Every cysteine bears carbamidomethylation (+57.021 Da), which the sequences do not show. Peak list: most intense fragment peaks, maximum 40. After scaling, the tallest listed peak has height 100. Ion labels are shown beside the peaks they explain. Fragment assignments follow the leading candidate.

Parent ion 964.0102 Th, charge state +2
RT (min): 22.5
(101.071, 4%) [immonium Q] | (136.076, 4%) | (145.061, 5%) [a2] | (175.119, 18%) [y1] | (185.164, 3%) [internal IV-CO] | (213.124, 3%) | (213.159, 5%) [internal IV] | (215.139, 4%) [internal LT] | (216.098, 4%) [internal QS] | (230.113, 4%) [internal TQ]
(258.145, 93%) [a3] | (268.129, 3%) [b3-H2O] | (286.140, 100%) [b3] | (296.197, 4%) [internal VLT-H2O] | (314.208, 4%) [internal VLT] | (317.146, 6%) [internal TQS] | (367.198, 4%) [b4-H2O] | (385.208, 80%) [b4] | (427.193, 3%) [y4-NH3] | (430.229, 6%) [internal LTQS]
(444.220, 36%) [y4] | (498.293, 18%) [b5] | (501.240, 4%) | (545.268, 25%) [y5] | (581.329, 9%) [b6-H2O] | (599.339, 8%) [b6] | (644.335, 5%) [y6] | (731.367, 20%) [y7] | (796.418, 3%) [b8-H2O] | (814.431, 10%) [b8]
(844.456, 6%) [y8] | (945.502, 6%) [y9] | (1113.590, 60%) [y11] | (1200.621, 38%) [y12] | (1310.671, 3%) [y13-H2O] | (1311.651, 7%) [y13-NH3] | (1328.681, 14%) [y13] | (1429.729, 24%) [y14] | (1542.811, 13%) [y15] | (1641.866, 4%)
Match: GDIVLTQSPATLSVTPGDR, probability 99%
Modifications: none; Monoisotopic mass: 1926.0058 Da; Share of listed intensity explained: 98%; Backbone bonds with an ion: 13 of 18; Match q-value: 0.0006; Residues the ladder does not order: G1-I3, P9-A10, P16-D18

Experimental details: The peptides come from proteins digested with trypsin. The instrument was Q Exactive HF, and the fragmentation method was HCD.